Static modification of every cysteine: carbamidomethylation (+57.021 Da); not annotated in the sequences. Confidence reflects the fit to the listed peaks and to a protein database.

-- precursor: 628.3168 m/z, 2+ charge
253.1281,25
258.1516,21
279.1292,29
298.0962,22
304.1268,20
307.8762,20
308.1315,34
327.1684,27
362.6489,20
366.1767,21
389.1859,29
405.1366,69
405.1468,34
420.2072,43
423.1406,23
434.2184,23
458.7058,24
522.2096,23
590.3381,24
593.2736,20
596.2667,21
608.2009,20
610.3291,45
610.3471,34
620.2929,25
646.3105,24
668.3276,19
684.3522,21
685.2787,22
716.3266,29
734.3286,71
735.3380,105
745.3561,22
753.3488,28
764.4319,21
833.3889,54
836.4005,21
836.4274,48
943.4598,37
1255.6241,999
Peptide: (+27.99)-QRPISPESGEK [35%] or other [65%]
Observed mass: 1254.619 Da
Interpreted peaks:
y(4) 420.2072
b(5) 610.3291
y(6) 646.3105
b(7) 836.4274
y(9) 943.4598
p 1255.6241

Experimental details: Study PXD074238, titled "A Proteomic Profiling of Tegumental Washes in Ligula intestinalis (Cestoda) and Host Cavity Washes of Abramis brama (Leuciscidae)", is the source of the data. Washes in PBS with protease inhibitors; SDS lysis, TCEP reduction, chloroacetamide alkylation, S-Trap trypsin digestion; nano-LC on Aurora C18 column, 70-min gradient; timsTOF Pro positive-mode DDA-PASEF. Conditions of this sample: extract: PBS wash with protease inhibitors. Digestion enzyme: trypsin. The instrument used was timsTOF Pro.